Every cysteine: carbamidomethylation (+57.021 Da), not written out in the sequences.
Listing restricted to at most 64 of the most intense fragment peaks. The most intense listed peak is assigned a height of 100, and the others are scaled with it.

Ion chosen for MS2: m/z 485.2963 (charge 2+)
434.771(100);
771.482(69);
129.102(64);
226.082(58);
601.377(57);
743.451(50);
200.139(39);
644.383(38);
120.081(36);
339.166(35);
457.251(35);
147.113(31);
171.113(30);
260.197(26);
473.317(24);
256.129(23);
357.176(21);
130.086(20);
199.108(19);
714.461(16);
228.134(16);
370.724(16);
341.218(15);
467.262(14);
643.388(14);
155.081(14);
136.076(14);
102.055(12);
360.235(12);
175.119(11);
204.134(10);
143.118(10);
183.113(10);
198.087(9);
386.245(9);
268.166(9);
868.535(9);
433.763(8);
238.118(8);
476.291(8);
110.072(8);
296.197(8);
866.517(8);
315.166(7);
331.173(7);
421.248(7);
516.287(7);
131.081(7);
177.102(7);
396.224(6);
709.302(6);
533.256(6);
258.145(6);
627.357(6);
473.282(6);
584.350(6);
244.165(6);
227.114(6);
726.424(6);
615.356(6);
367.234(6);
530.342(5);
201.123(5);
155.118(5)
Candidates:
1) TPGIQIGRK [near certain, 99%]
Cleavages seen: 7 of 8
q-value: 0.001
Protein match: Medium-chain specific acyl-CoA dehydrogenase, mitochondrial (ACADM, P11310)
Location: 228-236
Order not fixed by the main ion series: G7-R8
Explained peaks: 147.113 [y(1)+] | 360.235 [y(3)+] | 473.317 [y(4)+] | 601.377 [y(5)+] | 714.461 [y(6)+] | 771.482 [y(7)+] | 386.245 [y(7)++] | 868.535 [y(8)+] | 434.771 [y(8)++] | 199.108 [b(2)+] | 256.129 [b(3)+] | 129.102 [y(1)-H2O+] | 130.086 [y(1)-NH3+] | 584.350 [y(5)-NH3+] | 238.118 [b(3)-H2O+] | 171.113 [a(2)+] | 228.134 [a(3)+] | 476.291 [prec-H2O++] | 268.166 [int. PGI] | 396.224 [int. PGIQ]

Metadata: Sample: Homo sapiens. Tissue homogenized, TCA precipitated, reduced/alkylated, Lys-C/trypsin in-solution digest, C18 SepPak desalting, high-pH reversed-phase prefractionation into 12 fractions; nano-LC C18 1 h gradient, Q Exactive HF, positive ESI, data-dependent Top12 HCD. Sample conditions: material: right atrium biopsy; clinical group: mitral valve regurgitation; fraction: 5. Digestion of the proteins employed trypsin. Fragmentation = HCD.